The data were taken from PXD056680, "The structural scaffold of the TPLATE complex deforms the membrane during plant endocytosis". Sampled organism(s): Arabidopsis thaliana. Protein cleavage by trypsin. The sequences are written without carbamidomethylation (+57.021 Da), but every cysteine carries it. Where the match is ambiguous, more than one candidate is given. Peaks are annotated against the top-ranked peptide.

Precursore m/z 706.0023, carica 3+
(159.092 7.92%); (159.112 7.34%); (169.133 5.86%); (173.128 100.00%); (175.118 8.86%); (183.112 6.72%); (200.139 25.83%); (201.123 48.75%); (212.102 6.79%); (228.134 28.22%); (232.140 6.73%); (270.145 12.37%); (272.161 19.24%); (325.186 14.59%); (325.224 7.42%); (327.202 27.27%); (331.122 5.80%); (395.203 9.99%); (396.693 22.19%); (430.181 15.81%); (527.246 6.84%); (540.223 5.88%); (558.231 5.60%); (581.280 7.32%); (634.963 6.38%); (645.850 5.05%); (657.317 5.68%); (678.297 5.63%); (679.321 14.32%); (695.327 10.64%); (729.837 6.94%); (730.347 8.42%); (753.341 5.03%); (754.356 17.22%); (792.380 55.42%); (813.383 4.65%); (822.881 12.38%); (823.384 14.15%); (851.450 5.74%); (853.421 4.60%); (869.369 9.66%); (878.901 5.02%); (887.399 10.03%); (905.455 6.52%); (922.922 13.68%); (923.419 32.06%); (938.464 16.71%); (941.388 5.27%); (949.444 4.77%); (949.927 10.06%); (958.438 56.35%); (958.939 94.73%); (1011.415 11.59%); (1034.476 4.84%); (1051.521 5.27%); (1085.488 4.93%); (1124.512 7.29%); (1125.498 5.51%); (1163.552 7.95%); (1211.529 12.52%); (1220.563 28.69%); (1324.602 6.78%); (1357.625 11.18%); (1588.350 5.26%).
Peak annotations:
ion	m/z
y(1) +R	175.118
y(2) +G	232.140
y(3) +Y	395.203
y(4) +W	581.280
y(5) +N	695.327
y(6) +P	792.380
y(6)++	396.693
y(7) +L	905.455
y(9) +EE	1163.552
y(10) +G	1220.563
y(11) +H	1357.625
y(11)++	679.321
y(12)++ +T	729.837
y(13)++ +W	822.881
y(14)++ +E	887.399
y(15)++ +A	922.922
y(16)++ +A	958.438
b(2) +SL	201.123
b(3) +A	272.161
b(11)	1211.529
b(12) +L	1324.602
y(5)-NH3	678.297
y(14)-NH3++	878.901
y(16)-H2O++	949.444
y(16)-NH3++	949.927
b(2)-H2O	183.112
b(4)-H2O	325.186
a(2)	173.128
int(PN)	212.102
immonium W	159.092
y(13)++ isotope	823.384
y(16)++ isotope	958.939
Best candidate: SLAAEWTHGEELPNWYGR
Confidence: secure, 99%
Monoisotopic mass: 2114.9810 Da; Backbone bonds with an ion: 15 of 17; Observed mass: 2114.985 Da; Stretches of unproven order: S1-L2